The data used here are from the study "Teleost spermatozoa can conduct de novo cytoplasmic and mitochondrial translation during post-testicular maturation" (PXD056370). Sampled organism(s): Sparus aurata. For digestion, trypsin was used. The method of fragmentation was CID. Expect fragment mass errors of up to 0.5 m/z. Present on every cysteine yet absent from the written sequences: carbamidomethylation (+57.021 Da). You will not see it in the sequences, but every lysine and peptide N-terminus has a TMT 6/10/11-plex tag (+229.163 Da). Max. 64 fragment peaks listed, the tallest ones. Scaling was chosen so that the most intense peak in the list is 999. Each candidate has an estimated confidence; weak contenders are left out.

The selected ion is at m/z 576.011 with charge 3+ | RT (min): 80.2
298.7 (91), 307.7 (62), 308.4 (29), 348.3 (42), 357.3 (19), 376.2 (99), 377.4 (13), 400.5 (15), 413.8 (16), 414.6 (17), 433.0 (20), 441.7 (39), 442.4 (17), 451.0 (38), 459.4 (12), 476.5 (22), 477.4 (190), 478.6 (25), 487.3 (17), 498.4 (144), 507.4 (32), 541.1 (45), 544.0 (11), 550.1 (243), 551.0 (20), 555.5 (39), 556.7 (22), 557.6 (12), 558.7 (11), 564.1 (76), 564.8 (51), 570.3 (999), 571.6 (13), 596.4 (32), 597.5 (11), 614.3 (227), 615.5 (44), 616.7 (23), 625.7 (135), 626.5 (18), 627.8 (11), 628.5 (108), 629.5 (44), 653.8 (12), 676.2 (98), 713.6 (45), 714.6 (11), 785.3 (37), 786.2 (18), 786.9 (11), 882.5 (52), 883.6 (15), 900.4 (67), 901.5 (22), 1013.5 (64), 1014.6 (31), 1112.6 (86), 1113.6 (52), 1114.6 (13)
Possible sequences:
1. ALVDNGTLVHTK 99%
Modifications: only the fixed ones | Molecular formula: C71[13C]8H134N18[15N]2O22 | Calculated monoisotopic mass: 1725.0191 Da | Cleavages seen: 6 of 11 | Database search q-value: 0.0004 | Source protein: Histone H1 (A0A671VCQ7) | Location: 78-89 | Organism: Sparus aurata | Precursor neutral mass: 1725.011 Da | Order not fixed by the main ion series: A1-D4, N5-T7
Ion assignments: parent-18^3 at 570.3; y8^2 at 550.1; y3 at 614.3; y2 at 477.4; b8-18^2 at 498.4; b10^2 at 625.7; b4 at 628.5; y1 at 376.2; b11^2 at 676.2; b9 at 1112.6; b7 at 900.4; b8 at 1013.5; y3^2 at 307.7; b9 13C at 1113.6; b7-18 at 882.5; b4 13C at 629.5; y3 13C at 615.5; b7-18^2 at 441.7; b8^2 at 507.4; y3-18 at 596.4; b8 13C at 1014.6; y2 13C at 478.6; b7 13C at 901.5; b7-18 13C at 883.6; y1 13C at 377.4; y3-18 13C at 597.5